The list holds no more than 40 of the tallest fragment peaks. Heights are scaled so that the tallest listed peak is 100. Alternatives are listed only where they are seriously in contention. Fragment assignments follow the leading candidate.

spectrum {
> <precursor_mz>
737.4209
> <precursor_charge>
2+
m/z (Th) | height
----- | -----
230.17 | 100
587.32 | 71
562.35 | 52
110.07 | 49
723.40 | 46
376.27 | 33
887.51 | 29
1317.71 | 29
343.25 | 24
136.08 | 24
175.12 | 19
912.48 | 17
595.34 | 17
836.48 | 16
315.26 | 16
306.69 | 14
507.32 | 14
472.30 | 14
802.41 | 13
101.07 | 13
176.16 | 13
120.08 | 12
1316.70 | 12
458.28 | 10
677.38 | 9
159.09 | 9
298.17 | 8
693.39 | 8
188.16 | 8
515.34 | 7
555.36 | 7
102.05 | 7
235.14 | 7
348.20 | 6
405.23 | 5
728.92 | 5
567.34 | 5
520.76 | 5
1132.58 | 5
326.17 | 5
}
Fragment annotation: 376.27 = y1, 562.35 = y2, 677.38 = y3, 887.51 = y5, 343.25 = b1, 472.30 = b2, 587.32 = b3, 912.48 = b6, 315.26 = a1, 326.17 = internal-DPI, 102.05 = imm E, 159.09 = imm W, 230.17 = cleaved tag
Rank 1: [+229.1629]-IEDPIDWK[+229.1629]
Reliability: 99%
Modified residues: a TMT 6/10/11-plex tag on the N-terminus and a TMT 6/10/11-plex tag on K8
Elemental formula: C63[13C]8H110N12[15N]2O19
Monoisotopic mass: 1472.8281 Da
Mass error: -0.6 ppm
Bonds covered: 6 of 7
Organism: Nematostella vectensis
Measured neutral mass: 1472.827 Da

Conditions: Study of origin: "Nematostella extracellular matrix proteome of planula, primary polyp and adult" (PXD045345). Organism(s): Nematostella vectensis. Sample conditions: material: decellularized mesoglea (extracellular matrix). Proteins were subjected to digestion with trypsin. These spectra were measured on Q Exactive.